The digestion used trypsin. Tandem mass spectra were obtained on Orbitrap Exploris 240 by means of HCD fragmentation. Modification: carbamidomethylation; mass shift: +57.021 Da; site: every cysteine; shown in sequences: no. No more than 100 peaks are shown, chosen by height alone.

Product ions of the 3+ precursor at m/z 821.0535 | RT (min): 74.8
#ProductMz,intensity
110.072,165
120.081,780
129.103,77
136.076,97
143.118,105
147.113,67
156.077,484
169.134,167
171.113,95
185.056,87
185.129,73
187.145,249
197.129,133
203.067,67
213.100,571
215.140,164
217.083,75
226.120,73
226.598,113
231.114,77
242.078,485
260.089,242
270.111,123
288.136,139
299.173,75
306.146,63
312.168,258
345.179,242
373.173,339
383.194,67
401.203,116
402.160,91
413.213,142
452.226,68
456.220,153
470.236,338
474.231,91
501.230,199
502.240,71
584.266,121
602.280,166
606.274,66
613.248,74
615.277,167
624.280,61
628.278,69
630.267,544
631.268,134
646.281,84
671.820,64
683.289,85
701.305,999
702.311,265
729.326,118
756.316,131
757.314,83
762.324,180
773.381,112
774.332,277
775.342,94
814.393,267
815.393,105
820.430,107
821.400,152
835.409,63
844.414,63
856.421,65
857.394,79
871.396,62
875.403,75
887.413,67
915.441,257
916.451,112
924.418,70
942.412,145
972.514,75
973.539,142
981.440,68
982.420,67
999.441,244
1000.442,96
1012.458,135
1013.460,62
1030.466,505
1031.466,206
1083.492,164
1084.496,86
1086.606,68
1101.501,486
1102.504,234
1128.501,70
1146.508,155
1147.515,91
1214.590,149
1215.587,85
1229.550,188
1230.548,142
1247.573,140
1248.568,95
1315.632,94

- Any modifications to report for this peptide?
  No, none.

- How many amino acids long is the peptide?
  The peptide is 25 residues long.

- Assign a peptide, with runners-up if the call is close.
  DSGLQTGDPAGFTLADTLACGTVGH
Reliability: 0.99

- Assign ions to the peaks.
  - 156.077: y1
- 213.100: y2
- 312.168: y3
- 413.213: y4
- 470.236: y5
- 630.267: y6
- 701.305: y7
- 814.393: y8
- 915.441: y9
- 1030.466: y10
- 1101.501: y11
- 1214.590: y12
- 1315.632: y13
- 844.414: y17^2
- 203.067: b2
- 260.089: b3
- 373.173: b4
- 501.230: b5
- 602.280: b6
- 774.332: b8
- 942.412: b10
- 999.441: b11
- 1146.508: b12
- 1247.573: b13
- 452.226: y5-H2O
- 683.289: y7-H2O
- 1012.458: y10-H2O
- 1083.492: y11-H2O
- 835.409: y17-H2O^2
- 185.056: b2-H2O
- 242.078: b3-H2O
- 584.266: b6-H2O
- 756.316: b8-H2O
- 924.418: b10-H2O
- 981.440: b11-H2O
- 982.420: b11-NH3
- 1128.501: b12-H2O
- 1229.550: b13-H2O
- 345.179: a4
- 143.118: int GL-CO
- 171.113: int GL
- 185.129: int LA
- 187.145: int TL-CO
- 197.129: int TL-H2O
- 215.140: int TL
- 217.083: int DT
- 226.120: int PAG
- 270.111: int GDP
- 288.136: int GFT-H2O
- 299.173: int GLQ
- 306.146: int GFT
- 401.203: int TLAD
- 402.160: int QTGD
- 110.072: imm. H
- 120.081: imm. F
- 631.268: y6 13C
- 702.311: y7 13C
- 757.314: b8-H2O 13C
- 775.342: b8 13C
- 815.393: y8 13C
- 916.451: y9 13C
- 1000.442: b11 13C
- 1013.460: y10-H2O 13C
- 1031.466: y10 13C
- 1084.496: y11-H2O 13C
- 1102.504: y11 13C
- 1147.515: b12 13C
- 1215.587: y12 13C
- 1230.548: b13-H2O 13C
- 1248.568: b13 13C